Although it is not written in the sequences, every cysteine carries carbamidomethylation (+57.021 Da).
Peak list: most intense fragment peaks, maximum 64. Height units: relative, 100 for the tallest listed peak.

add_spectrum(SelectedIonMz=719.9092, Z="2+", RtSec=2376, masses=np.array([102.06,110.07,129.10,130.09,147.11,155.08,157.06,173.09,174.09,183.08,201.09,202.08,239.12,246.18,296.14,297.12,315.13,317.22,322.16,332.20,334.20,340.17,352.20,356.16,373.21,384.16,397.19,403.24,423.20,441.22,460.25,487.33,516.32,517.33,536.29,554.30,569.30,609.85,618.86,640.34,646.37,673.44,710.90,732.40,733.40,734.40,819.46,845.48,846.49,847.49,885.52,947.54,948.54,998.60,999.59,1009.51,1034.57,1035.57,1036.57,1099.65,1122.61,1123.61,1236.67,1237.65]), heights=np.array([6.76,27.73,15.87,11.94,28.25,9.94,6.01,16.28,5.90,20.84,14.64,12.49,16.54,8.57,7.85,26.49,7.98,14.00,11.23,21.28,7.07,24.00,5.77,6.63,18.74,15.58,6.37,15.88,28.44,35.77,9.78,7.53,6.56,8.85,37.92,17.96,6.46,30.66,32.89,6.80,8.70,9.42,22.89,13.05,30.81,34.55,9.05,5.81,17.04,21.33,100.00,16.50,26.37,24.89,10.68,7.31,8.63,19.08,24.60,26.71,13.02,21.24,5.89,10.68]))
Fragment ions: {"147.11": "y1 +K", "246.18": "y2 +V", "317.22": "y3 +A", "487.33": "y5 +GI", "673.44": "y7 +SV", "885.52": "y9 +PD", "998.60": "y10 +I", "1099.65": "y11 +T", "618.86": "y12^2 +H", "340.17": "b3 +TTH", "441.22": "b4 +T", "554.30": "b5 +I", "1009.51": "b10", "129.10": "y1-18", "130.09": "y1-17", "609.85": "y12-18^2", "322.16": "b3-18", "423.20": "b4-18", "536.29": "b5-18", "710.90": "p-18^2", "239.12": "internal TH", "352.20": "internal HTI", "569.30": "internal PDSVGI", "110.07": "imm(H)"}
Leading candidate: TTHTIPDSVGIAVK
Reliability: near certain, 99%
Could also be: none
Modifications: none
Chemical formula: C63H107N17O21
Calculated monoisotopic mass: 1437.7827 Da
Error: +14.7 ppm
Share of listed intensity explained: 50%
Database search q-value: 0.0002
Taxon: Carnobacterium divergens
Precursor neutral mass: 1437.804 Da
Residues the ladder does not order: P6-D7, S8-V9

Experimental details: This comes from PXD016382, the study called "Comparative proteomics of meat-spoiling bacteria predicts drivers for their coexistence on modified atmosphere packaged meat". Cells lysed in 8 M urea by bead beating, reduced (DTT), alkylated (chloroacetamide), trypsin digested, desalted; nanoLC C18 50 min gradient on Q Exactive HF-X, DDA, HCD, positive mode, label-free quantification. Sample conditions: material: bacterial cells; medium: meat simulation medium; time: exponential growth phase. The proteins were cleaved with trypsin. Spectra were acquired by HCD fragmentation; the instrument was Q Exactive HF-X.